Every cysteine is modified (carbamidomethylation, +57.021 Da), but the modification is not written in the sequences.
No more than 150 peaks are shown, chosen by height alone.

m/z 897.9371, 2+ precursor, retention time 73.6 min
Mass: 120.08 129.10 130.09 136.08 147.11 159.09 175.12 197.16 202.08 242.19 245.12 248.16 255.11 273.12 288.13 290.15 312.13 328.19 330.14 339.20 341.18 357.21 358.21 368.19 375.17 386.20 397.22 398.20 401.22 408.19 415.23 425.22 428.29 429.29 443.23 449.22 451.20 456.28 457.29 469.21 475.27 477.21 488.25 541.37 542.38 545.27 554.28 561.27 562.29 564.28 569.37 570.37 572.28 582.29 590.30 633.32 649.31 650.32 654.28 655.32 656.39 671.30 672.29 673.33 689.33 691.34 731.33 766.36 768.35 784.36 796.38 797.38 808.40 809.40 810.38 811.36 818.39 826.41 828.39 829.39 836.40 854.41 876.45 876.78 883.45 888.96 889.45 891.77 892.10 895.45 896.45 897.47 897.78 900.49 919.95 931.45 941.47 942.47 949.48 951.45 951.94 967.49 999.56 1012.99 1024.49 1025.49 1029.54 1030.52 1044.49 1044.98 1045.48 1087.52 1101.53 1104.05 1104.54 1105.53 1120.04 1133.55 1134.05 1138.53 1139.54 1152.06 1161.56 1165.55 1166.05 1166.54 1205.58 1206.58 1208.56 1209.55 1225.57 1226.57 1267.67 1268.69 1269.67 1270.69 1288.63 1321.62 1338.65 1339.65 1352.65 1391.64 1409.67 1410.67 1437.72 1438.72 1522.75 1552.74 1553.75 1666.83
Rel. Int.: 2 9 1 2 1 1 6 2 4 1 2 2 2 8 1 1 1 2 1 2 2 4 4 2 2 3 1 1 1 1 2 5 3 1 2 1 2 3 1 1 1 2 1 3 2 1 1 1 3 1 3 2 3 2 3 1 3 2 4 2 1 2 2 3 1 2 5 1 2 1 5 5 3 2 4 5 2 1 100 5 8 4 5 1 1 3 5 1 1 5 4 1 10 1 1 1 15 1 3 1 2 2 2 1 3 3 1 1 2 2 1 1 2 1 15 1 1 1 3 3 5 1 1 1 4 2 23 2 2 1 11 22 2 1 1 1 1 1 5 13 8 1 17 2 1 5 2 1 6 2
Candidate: SGGALGFTYIPPTNEDR (0.99)
Elemental formula: C79H119N21O27 | Calculated mass: 1793.8584 Da | Mass error: +0.7 ppm | Cleavages seen: 11 of 16 | Measured neutral mass: 1793.860 Da
Interpreted peaks:
mz,ion
828.39,y7
1205.58,y10
1409.67,y12
1104.54,y9
941.47,y8
1352.65,y11
836.40,b9-H2O
273.12,b4
175.12,y1
829.39,y7 isotope
811.36,y7-NH3
731.33,y6
425.22,b6-H2O
854.41,b9
202.08,b3
654.28,internal PPTNED
358.21,a5
810.38,y7-H2O
386.20,b5
572.28,b7-H2O
673.33,b8-H2O
949.48,b10-H2O
590.30,b7
967.49,b10
691.34,b8
443.23,b6
1206.58,y10 isotope
120.08,imm(F)
1410.67,y12 isotope
415.23,a6
245.12,a4
368.19,b5-H2O
255.11,b4-H2O
136.08,imm(Y)
1522.75,y13
290.15,y2
826.41,a9
469.21,internal GFTY
942.47,y8 isotope
Another precursor seems to contribute: KLDVISNEVFSNCLR, charge 2, m/z 897.46; its peaks: b2 242.19, b3 357.21, b4 456.28, b5 569.37, y5 649.31, b6 656.39, y6 796.38, y7 895.45, y8 1024.49, y9 1138.53, y10 1225.57, y11 1338.65, y12 1437.72, y13 1552.74

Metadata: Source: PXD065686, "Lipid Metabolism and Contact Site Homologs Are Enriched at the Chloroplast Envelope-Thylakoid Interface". The sample derives from Lathyrus oleraceus. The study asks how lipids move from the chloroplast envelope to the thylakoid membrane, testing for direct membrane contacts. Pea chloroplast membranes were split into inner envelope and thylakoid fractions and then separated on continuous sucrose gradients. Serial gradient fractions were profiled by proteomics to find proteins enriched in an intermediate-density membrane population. Recorded for this sample: material: chloroplast membrane fraction; extract: sucrose gradient membrane fraction, in-gel tryptic digest. The enzyme used for digestion was trypsin. These spectra were measured on Orbitrap Eclipse.